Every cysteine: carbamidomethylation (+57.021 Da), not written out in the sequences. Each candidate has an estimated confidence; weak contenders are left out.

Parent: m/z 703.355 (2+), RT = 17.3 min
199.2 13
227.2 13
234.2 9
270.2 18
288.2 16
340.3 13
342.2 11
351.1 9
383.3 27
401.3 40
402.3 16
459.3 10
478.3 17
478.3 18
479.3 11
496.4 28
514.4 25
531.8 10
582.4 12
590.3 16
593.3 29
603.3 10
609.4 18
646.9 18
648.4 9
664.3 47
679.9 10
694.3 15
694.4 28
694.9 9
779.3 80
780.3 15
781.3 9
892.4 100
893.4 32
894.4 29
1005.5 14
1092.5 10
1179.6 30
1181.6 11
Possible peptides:
- ILSSLLDADEDSK - 99%
Elemental formula: C59H100N14O25 | Calculated monoisotopic mass: 1404.6984 Da | Explained intensity: 71% | Bond coverage: 10 of 12 | Protein match: Silent chromatin protein ESC1 (ESC1, Q03661) | Residues: 26-38 | Measured neutral mass: 1404.695 Da | Order taken from the database: E10-D11, S12-K13
Matched peaks:
892.4 y8
779.3 y7
664.3 y6
401.3 b4
893.4 y8 M+1
1179.6 y11
593.3 y5
496.4 b5-H2O
694.4 precursor-H2O++
383.3 b4-H2O
514.4 b5
478.3 y4
646.9 y12++
609.4 b6-H2O
590.3 y11++
780.3 y7 M+1
1005.5 y9
199.2 a2
227.2 b2
1092.5 y10
234.2 y2

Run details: The sample was sourced from Saccharomyces cerevisiae. Sample details: strain: BY4741; material: isolated vacuoles; genotype: vps35 deletion; time: stationary phase. Cleaved with trypsin. Fragment tolerance: 0.5 m/z.